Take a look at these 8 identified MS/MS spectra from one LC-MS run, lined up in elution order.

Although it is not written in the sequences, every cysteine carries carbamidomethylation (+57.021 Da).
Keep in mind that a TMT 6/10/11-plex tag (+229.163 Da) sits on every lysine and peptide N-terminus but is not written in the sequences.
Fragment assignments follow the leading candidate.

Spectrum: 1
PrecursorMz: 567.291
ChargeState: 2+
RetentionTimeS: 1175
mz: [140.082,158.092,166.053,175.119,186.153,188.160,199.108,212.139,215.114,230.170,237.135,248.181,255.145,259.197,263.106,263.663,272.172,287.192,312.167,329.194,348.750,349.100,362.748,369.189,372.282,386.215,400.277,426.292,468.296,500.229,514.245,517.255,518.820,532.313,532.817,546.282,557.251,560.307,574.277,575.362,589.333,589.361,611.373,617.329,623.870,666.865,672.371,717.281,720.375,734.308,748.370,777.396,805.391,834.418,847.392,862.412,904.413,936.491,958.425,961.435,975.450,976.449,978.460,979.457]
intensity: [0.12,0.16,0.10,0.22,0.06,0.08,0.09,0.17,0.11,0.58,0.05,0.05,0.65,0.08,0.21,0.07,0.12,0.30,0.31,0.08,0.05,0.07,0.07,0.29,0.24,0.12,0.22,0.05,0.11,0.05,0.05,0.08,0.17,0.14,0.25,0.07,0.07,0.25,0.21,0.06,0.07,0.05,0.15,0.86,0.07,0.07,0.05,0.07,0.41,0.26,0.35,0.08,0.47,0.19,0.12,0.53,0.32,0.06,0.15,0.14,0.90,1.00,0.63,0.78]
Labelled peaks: 158.09 is y1-NH3; 175.12 is y1; 230.17 is intact tag; 255.15 is y2-NH3; 259.20 is a1; 272.17 is y2; 287.19 is b1; 312.17 is y3-NH3; 329.19 is y3; 349.10 is internal CGM; 369.19 is y4-NH3; 372.28 is a2; 386.22 is y4; 400.28 is b2; 500.23 is y5-NH3; 517.26 is y5; 532.31 is a3; 557.25 is y6-NH3; 560.31 is b3; 574.28 is y6; 589.33 is a4; 617.33 is b4; 717.28 is y7-NH3; 720.38 is a5; 734.31 is y7; 748.37 is b5; 777.40 is a6; 805.39 is b6; 834.42 is a7; 847.39 is y8; 862.41 is b7
Interpretation: GLCGMGGPR, 0.99

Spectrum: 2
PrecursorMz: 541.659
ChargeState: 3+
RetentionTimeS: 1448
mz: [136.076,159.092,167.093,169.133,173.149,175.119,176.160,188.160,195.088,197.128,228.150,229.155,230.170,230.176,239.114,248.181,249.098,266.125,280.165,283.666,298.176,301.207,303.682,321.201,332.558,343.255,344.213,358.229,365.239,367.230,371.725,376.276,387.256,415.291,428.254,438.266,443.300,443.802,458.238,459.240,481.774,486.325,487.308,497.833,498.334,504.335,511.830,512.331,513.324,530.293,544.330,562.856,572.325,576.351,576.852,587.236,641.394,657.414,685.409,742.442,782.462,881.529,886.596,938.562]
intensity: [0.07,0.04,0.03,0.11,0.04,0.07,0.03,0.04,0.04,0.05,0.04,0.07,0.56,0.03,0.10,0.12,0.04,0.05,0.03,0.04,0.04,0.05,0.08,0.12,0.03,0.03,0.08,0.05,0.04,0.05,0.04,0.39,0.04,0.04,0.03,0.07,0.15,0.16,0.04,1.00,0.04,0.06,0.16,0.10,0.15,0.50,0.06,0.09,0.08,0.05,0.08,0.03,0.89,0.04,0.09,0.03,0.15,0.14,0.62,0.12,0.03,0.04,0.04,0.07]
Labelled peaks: 169.13 is internal PV-CO; 197.13 is internal PV; 230.17 is intact tag; 239.11 is internal TH; 266.13 is internal HQ; 280.17 is internal PVT-H2O; 298.18 is internal PVT; 321.20 is y3 2+; 344.21 is b1; 371.73 is y4 2+; 376.28 is y1; 459.24 is b2; 486.33 is y2-H2O; 487.31 is y2-NH3; 504.34 is y2; 544.33 is a3; 572.33 is b3; 641.39 is y3; 657.41 is a4; 685.41 is b4; 742.44 is y4; 782.46 is b5; 881.53 is b6; 938.56 is y6
Interpretation: NDLIPVTHQK, 0.99

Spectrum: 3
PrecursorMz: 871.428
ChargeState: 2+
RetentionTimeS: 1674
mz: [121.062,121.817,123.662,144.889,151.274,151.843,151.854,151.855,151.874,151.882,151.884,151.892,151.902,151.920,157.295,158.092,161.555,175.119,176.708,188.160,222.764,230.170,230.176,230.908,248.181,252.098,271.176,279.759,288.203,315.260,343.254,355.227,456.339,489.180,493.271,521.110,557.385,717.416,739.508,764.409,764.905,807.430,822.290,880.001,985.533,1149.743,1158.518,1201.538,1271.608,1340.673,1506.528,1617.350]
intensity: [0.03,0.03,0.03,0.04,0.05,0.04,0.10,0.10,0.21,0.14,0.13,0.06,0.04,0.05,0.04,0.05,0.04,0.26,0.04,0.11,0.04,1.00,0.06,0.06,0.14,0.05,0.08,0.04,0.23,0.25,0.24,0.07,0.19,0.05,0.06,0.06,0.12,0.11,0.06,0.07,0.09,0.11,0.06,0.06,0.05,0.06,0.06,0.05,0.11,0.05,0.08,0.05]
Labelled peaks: 158.09 is y1-NH3; 175.12 is y1; 230.17 is intact tag; 271.18 is y2-NH3; 288.20 is y2; 315.26 is a1; 343.25 is b1; 456.34 is b2; 557.39 is b3; 717.42 is b4; 985.53 is b7-CH4SO
Interpretation: ILTCM[+15.9949]QGM[+15.9949]EEIR, 0.99

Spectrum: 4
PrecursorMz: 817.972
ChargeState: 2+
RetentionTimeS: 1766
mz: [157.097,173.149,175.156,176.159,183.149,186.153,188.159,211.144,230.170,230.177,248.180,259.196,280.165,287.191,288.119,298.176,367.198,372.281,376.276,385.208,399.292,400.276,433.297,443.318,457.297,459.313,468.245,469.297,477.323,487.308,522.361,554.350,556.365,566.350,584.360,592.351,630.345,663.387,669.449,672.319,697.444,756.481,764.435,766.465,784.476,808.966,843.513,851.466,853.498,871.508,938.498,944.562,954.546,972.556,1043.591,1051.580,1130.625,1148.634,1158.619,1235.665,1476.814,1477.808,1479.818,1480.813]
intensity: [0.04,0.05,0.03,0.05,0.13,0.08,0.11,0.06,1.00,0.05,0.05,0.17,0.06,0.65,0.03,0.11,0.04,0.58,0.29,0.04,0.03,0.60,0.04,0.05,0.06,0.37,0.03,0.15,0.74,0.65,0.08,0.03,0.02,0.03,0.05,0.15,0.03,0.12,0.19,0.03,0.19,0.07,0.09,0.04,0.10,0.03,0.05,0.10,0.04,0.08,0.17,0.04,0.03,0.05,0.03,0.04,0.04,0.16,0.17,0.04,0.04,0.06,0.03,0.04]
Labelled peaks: 183.15 is internal PL-CO; 211.14 is internal PL; 230.17 is intact tag; 259.20 is a1; 280.17 is internal LSP-H2O; 287.19 is b1; 288.12 is internal TAD; 298.18 is internal LSP; 372.28 is a2; 376.28 is y1; 385.21 is internal SPLS; 400.28 is b2; 459.31 is a3; 469.30 is b3-H2O; 477.32 is y2; 487.31 is b3; 556.37 is a4; 566.35 is b4-H2O; 584.36 is b4; 592.35 is y3; 663.39 is y4; 669.45 is a5; 697.44 is b5; 756.48 is a6; 764.44 is y5; 766.47 is b6-H2O; 784.48 is b6; 808.97 is parent-H2O 2+; 843.51 is a7; 851.47 is y6; 853.50 is b7-H2O; 871.51 is b7; 938.50 is y7; 944.56 is a8; 954.55 is b8-H2O; 972.56 is b8; 1043.59 is b9; 1051.58 is y8; 1130.63 is y9-H2O; 1148.63 is y9; 1158.62 is b10; 1235.67 is y10
Interpretation: GLSPLSSTADTK, 0.99

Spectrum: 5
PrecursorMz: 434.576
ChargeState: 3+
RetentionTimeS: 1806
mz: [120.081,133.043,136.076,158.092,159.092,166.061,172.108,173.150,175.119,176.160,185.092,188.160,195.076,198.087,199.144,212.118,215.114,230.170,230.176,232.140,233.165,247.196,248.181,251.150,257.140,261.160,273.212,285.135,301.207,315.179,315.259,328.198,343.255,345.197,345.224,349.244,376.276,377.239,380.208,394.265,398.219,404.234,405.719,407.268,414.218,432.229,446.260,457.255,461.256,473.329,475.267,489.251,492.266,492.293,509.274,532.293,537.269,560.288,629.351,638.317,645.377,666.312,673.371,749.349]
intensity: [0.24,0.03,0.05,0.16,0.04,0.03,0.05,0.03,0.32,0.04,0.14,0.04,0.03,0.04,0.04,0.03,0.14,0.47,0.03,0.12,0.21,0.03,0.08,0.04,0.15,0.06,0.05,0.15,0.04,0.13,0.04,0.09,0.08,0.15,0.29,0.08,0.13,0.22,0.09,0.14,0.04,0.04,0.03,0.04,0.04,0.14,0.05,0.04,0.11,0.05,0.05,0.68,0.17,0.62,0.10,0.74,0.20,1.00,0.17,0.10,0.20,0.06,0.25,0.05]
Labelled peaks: 120.08 is imm. F; 158.09 is y1-NH3; 175.12 is y1; 215.11 is y2-NH3; 230.17 is intact tag; 232.14 is y2; 233.17 is internal FL-CO; 251.15 is internal LH; 257.14 is internal HF-CO; 261.16 is internal FL; 285.14 is internal HF; 315.18 is y5 2+; 328.20 is y3-NH3; 345.20 is b1; 345.22 is y3; 398.22 is internal LHF; 404.23 is a2; 405.72 is b6 2+; 414.22 is b2-H2O; 432.23 is b2; 461.26 is a3; 475.27 is y4-NH3; 489.25 is b3; 492.29 is y4; 532.29 is a4; 560.29 is b4; 629.35 is y5; 645.38 is a5; 673.37 is b5
Interpretation: DSGALHFLGR, 0.99

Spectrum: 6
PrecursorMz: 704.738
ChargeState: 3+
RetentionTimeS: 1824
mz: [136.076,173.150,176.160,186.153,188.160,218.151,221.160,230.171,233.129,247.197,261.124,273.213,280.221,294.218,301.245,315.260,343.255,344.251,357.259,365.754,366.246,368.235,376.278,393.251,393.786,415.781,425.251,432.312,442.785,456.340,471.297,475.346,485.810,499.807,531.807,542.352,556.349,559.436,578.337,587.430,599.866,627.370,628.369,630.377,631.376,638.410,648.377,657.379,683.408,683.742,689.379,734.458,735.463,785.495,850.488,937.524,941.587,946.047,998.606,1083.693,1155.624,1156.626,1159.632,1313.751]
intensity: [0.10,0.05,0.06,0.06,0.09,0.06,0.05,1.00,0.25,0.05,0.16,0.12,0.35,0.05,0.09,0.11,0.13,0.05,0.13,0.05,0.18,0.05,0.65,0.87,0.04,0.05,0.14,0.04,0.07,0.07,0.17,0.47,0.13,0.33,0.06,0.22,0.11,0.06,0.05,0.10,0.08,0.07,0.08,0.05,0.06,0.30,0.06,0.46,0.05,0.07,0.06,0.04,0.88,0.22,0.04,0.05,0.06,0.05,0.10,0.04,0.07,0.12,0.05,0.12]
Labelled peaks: 136.08 is imm. Y; 230.17 is intact tag; 294.22 is b1 2+; 368.24 is y4 2+; 376.28 is y1; 425.25 is b3 2+; 475.35 is y2; 531.81 is b6 2+; 559.44 is a1; 587.43 is b1; 638.41 is y3; 683.41 is parent-CH4SO 3+; 683.74 is parent-CH4SO 3+ iso1; 689.38 is b9 2+; 735.46 is y4; 785.50 is b3-CH4SO; 850.49 is y5; 937.52 is y6; 941.59 is b5-CH4SO; 998.61 is b6-CH4SO; 1313.75 is b9-CH4SO
Interpretation: KM[+15.9949]DVGGLSDPYVK, 0.99

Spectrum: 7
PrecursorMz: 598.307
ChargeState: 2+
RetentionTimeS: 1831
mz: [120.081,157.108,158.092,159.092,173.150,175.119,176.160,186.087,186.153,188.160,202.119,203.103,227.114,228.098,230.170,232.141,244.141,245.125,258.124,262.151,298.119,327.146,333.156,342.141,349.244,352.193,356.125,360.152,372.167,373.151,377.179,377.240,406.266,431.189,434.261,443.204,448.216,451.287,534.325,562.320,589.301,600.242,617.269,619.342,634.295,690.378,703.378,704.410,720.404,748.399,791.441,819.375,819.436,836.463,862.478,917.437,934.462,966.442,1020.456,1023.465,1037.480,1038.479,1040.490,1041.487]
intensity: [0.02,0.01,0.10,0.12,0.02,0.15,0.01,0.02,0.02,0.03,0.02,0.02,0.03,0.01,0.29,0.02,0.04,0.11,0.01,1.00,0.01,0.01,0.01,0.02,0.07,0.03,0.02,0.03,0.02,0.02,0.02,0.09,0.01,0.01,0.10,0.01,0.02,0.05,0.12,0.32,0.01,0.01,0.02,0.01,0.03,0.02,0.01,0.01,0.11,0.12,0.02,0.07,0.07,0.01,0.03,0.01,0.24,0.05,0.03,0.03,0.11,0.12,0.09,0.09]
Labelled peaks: 120.08 is imm. F; 157.11 is y1-H2O; 158.09 is y1-NH3; 159.09 is imm. W; 175.12 is y1; 186.09 is internal GQ; 230.17 is intact tag; 244.14 is y2-H2O; 245.13 is y2-NH3; 258.12 is internal WA; 262.15 is y2; 349.24 is a1; 360.15 is y3-NH3; 372.17 is internal GQW; 373.15 is internal WAD; 377.18 is y3; 377.24 is b1; 406.27 is a2; 431.19 is y4-NH3; 434.26 is b2; 443.20 is internal GQWA; 448.22 is y4; 534.33 is a3; 562.32 is b3; 589.30 is parent-H2O 2+; 617.27 is y5-NH3; 634.30 is y5; 720.40 is a4; 748.40 is b4; 791.44 is a5; 819.38 is y7; 819.44 is b5; 917.44 is b6-NH3; 934.46 is b6
Interpretation: FGQWADSR, 0.99

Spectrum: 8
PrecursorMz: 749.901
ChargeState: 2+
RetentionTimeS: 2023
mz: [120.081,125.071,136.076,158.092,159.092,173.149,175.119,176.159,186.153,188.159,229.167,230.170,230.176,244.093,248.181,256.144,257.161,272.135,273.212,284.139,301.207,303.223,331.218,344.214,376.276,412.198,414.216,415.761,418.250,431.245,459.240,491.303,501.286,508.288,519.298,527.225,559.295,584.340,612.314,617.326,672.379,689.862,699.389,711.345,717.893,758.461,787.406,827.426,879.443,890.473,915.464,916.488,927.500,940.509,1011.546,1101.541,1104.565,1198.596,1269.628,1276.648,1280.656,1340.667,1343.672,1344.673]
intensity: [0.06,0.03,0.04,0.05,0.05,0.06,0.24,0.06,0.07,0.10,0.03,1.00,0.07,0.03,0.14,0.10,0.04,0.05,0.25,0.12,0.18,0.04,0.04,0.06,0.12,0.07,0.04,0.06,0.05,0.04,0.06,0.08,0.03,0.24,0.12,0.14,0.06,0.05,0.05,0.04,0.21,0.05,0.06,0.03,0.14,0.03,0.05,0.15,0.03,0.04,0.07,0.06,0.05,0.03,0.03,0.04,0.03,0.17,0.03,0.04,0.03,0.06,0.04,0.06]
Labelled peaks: 158.09 is y1-NH3; 159.09 is imm. W; 175.12 is y1; 230.17 is intact tag; 272.14 is y2-NH3; 273.21 is a1; 301.21 is b1; 412.20 is internal PWQ; 527.23 is internal PWQD; 559.30 is y5; 584.34 is b3; 672.38 is y6; 711.35 is internal PWQDLA; 787.41 is y7; 827.43 is b5; 915.46 is y8; 940.51 is b6; 1011.55 is b7; 1101.54 is y9; 1198.60 is y10
Interpretation: APWQDLAAQNR, 0.99

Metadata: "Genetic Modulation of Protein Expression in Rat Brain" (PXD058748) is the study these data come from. Species of origin: Rattus norvegicus. Experimental condition: material: whole brain. Protein digestion was performed with trypsin. The instrument in this experiment was Orbitrap Fusion; ions were fragmented by HCD.